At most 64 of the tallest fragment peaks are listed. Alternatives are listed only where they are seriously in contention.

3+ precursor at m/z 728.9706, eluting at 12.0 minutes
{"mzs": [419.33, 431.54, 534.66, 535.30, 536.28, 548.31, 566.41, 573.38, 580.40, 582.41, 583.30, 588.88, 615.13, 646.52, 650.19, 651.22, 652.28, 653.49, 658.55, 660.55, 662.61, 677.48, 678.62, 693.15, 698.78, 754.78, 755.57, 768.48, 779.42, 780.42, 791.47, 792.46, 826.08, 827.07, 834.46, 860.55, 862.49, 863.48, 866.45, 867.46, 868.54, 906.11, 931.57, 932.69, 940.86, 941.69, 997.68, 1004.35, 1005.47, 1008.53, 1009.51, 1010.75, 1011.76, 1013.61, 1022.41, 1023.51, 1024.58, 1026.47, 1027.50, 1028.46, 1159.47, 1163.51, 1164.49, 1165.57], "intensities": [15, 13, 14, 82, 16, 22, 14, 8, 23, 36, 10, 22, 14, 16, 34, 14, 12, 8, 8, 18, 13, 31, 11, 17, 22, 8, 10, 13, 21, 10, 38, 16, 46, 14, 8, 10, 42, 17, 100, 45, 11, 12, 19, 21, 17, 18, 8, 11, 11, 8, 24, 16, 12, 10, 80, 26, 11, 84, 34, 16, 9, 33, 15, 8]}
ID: [iTRAQ8plex]-NEENAC[Carbamidomethyl]HC[Carbamidomethyl]SEDC[Carbamidomethyl]LSR (99%)
Chemical formula: C76[13C]7H133N28[15N]O34S3
Calculated monoisotopic mass: 2183.8937 Da
Precursor mass error: -1.7 ppm
Explained intensity: 70%
Backbone bonds with an ion: 12 of 14
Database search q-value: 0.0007
Protein match: Autotaxin (Enpp2, Q64610)
Protein positions: 112-126
Neutral mass: 2183.890 Da
Order taken from the database: L13-R15
Identified fragments: b1 at 419.33, y4 at 535.30, y4 M+1 at 536.28, b2 at 548.31, y9-H2O++ at 573.38, b7++ at 580.40, y9++ at 582.41, y5 at 650.19, y5 M+1 at 651.22, b8++ at 660.55, y10++ at 662.61, b3 at 677.48, b3 M+1 at 678.62, y12++ at 754.78, b10++ at 768.48, y6 at 779.42, y6 M+1 at 780.42, b4 at 791.47, b4 M+1 at 792.46, b11++ at 826.08, a5 at 834.46, b5 at 862.49, b5 M+1 at 863.48, y7 at 866.45, y7 M+1 at 867.46, b12++ at 906.11, b14-NH3++ at 997.68, b6-NH3 at 1005.47, b6 at 1022.41, b6 M+1 at 1023.51, y8 at 1026.47, y8 M+1 at 1027.50, y9 at 1163.51, y9 M+1 at 1164.49

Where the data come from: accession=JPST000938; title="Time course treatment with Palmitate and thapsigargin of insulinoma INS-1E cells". In terms of species, the sample is from Rattus rattus. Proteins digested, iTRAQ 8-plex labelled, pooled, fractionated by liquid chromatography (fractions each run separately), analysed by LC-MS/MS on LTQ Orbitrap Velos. Experimental condition: material: INS-1E insulinoma cells; strain: INS-1E. Digested with trypsin. The fragmentation method was CID, and the measurements were made on LTQ Orbitrap Velos. The fragment scans are low resolution (about ±0.5 m/z).